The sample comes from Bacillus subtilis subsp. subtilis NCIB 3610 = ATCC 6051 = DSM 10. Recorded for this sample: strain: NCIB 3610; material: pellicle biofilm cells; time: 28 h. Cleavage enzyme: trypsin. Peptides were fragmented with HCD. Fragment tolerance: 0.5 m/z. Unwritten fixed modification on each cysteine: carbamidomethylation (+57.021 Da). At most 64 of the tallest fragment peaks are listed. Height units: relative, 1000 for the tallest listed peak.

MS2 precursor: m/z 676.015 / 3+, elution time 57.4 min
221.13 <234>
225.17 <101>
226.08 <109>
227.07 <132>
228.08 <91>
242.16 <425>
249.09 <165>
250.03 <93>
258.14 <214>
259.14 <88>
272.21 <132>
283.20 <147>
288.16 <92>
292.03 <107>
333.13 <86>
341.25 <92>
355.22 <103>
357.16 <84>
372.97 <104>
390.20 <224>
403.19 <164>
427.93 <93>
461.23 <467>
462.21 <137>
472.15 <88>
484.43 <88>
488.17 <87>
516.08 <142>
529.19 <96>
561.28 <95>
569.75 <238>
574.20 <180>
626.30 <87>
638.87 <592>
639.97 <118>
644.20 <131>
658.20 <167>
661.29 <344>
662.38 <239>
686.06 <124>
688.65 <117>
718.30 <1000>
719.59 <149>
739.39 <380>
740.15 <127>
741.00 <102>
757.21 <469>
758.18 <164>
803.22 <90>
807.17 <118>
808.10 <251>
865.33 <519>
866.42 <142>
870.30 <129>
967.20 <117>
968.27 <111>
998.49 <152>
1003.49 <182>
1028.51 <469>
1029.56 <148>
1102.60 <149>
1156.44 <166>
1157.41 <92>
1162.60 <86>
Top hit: LQIDTDAIQYFGSLATNR (confident)
Elemental formula: C89H140N24O30; Calculated mass: 2025.0167 Da; Matched intensity: 48%; Backbone bonds with an ion: 11 of 17; From protein: Putative triphosphatase YjbK (yjbK, O31609); Residues: 105-122; Order taken from the database: L1-Q2, D4-A7, T16-R18
Assignments:
242.16,b2
355.22,b3
390.20,y3
461.23,y4
462.21,y4 isotope
574.20,y5
661.29,y6
718.30,y7
739.39,b7-H2O
757.21,b7
758.18,b7 isotope
865.33,y8
866.42,y8 isotope
870.30,b8
998.49,b9
1028.51,y9
1029.56,y9 isotope
1156.44,y10
1157.41,y10 isotope